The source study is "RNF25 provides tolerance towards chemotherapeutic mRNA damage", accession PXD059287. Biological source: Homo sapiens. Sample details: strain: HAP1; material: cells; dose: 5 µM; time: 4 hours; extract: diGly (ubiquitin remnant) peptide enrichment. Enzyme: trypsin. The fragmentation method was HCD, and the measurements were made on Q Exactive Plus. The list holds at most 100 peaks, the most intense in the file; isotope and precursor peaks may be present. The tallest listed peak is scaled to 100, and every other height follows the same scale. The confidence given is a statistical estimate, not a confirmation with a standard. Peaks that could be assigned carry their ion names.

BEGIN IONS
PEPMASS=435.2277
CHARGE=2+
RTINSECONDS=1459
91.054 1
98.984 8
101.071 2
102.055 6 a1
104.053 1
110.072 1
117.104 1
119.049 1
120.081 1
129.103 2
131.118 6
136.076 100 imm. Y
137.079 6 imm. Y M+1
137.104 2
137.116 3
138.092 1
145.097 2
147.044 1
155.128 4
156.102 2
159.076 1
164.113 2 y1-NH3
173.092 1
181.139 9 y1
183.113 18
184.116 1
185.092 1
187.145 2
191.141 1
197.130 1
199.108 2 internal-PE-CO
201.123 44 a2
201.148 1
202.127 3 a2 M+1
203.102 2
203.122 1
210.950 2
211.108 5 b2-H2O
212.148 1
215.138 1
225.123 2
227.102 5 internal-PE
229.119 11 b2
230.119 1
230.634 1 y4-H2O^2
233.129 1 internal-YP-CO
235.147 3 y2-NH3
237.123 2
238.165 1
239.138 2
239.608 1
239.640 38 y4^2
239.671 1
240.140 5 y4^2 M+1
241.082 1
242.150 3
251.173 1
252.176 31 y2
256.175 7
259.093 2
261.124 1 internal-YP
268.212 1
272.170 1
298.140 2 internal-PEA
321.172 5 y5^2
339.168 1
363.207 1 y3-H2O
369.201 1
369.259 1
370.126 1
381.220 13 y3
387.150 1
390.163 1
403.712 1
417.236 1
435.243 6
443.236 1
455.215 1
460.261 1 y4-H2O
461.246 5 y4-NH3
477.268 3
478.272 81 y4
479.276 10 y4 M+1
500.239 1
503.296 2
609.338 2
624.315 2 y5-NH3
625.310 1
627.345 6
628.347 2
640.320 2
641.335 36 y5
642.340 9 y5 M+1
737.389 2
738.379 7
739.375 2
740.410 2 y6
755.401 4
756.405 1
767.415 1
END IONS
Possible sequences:
- EVYPEAR(+6)	high
PTMs: a heavy SILAC label on R7
Formula: C32[13C]6H58N10O13
Calculated monoisotopic mass: 868.4386 Da
Precursor error: +2.6 ppm
Intensity explained: 74%
Bond coverage: 6 of 6
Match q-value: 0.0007
Species: Homo sapiens
Measured neutral mass: 868.441 Da
Residues whose order the peaks leave open: none